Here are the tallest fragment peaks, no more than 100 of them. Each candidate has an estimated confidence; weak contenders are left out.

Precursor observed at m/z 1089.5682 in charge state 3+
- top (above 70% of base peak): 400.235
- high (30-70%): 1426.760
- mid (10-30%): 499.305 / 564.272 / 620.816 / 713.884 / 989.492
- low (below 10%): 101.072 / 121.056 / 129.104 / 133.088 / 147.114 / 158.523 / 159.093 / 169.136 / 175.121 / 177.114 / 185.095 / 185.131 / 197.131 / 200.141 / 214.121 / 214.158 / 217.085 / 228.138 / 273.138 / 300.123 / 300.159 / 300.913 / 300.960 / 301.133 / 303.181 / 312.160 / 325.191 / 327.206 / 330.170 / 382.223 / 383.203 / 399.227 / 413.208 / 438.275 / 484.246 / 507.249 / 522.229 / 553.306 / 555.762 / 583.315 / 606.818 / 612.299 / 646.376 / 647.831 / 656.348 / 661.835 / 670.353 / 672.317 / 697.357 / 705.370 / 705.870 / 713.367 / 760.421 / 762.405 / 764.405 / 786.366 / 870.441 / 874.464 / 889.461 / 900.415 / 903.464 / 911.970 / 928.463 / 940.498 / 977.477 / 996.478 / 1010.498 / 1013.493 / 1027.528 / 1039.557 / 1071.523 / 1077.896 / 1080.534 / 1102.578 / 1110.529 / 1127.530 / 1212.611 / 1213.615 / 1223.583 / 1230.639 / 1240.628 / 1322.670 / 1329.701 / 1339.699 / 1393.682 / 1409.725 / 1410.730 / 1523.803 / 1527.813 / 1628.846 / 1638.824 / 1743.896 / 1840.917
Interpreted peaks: 175.121 -> y1+; 303.181 -> y2+; 400.235 -> y3+; 499.305 -> y4+; 646.376 -> y5+; 760.421 -> y6+; 874.464 -> y7+; 989.492 -> y8+; 1102.578 -> y9+; 1230.639 -> y10+; 1329.701 -> y11+; 1426.760 -> y12+; 713.884 -> y12++; 1527.813 -> y13+; 764.405 -> y13++; 1628.846 -> y14+; 1743.896 -> y15+; 301.133 -> b2+; 672.317 -> b5+; 786.366 -> b6+; 900.415 -> b7+; 1013.493 -> b8+; 507.249 -> b8++; 1127.530 -> b9+; 564.272 -> b9++; 1240.628 -> b10+; 620.816 -> b10++; 1339.699 -> b11+; 670.353 -> b11++; 1410.730 -> b12+; 705.870 -> b12++; 1523.803 -> b13+; 762.405 -> b13++; 1638.824 -> b14+; 870.441 -> b15++; 382.223 -> y3-H2O+; 383.203 -> y3-NH3+; 1213.615 -> y10-NH3+; 606.818 -> y10-H2O++; 656.348 -> y11-H2O++; 1409.725 -> y12-NH3+; 705.370 -> y12-NH3++; 996.478 -> b8-NH3+; 555.762 -> b9-NH3++; 1223.583 -> b10-NH3+; 612.299 -> b10-NH3++; 1322.670 -> b11-NH3+; 661.835 -> b11-NH3++; 697.357 -> b12-NH3++; 911.970 -> b16-H2O++; 273.138 -> a2+; 169.136 -> int. PV-CO; 185.131 -> int. AL; 197.131 -> int. PV; 200.141 -> int. NL-CO; 217.085 -> int. DT; 228.138 -> int. NL; 300.159 -> int. ALD; 312.160 -> int. LDT-H2O; 325.191 -> int. PVQ; 327.206 -> int. NIV; 330.170 -> int. LDT; 399.227 -> int. VALD; 438.275 -> int. PVQI; 553.306 -> int. PVQID; 101.072 -> Imm-Q; 159.093 -> Imm-W
Candidate sequences:
* NWNKENNLNIVALDTTPVQIDNNFVPQR (0.99)
Explained intensity: 85% | Bonds covered: 24 of 27 | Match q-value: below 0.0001 | Species: Leuconostoc gelidum | Observed mass: 3265.683 Da

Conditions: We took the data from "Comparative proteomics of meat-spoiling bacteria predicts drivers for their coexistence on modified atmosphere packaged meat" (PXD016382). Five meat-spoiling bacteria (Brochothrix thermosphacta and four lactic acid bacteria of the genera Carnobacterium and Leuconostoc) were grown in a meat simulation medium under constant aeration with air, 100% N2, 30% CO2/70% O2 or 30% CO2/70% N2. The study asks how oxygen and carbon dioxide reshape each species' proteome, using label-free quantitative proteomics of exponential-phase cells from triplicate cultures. Sample details: material: bacterial cells; medium: meat simulation medium; time: exponential growth phase. The sample was digested using trypsin. Instrument = Q Exactive HF-X; fragmentation = HCD.